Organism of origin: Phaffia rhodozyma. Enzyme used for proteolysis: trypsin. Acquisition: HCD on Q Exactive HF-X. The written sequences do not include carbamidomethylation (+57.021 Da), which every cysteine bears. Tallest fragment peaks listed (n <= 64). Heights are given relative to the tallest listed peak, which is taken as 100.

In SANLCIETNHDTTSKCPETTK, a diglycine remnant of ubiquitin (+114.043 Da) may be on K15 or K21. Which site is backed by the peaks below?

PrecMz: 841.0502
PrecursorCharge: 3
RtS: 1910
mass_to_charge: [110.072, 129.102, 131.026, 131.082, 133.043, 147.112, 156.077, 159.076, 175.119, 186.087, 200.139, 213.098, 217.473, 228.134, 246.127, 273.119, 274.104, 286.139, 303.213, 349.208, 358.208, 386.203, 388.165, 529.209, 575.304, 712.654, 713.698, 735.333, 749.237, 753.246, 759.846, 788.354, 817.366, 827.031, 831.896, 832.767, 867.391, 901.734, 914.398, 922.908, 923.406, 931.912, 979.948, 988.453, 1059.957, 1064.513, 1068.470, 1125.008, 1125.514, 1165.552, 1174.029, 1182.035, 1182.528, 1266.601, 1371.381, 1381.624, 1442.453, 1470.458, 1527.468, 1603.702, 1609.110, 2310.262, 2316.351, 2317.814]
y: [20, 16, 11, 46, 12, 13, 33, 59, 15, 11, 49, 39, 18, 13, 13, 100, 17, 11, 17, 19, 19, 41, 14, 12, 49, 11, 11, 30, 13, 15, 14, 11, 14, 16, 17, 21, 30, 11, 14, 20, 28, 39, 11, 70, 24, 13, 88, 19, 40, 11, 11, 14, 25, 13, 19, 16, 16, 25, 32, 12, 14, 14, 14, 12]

SANLCIETNHDTTSK(+114.04)CPETTK, modified at K15. Modification at K15 explains y3 at 349.208, y5 at 575.304 and y6 at 735.333; modification at K21 does not.

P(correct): 99%
Identified fragments: {"110.07": "immonium H", "129.10": "y1-H2O", "131.08": "a2", "133.04": "immonium C(cam)", "147.11": "y1", "159.08": "b2", "186.09": "AN internal", "200.14": "NL-CO internal", "228.13": "NL internal", "273.12": "b3", "349.21": "y3", "358.21": "a4", "386.20": "b4", "388.17": "NLC internal", "529.21": "b5-NH3", "575.30": "y5", "735.33": "y6", "759.85": "y12++", "788.35": "b7", "867.39": "y14++", "922.91": "y15-H2O++", "923.41": "y15-NH3++", "931.91": "y15++", "979.95": "y16-NH3++", "988.45": "y16++", "1059.96": "y17-NH3++", "1064.51": "y8", "1068.47": "y17++", "1125.01": "y18++", "1125.51": "y18++ M+1", "1165.55": "y9", "1182.04": "y19++", "1182.53": "y19++ M+1", "1266.60": "y10", "1381.62": "y11"}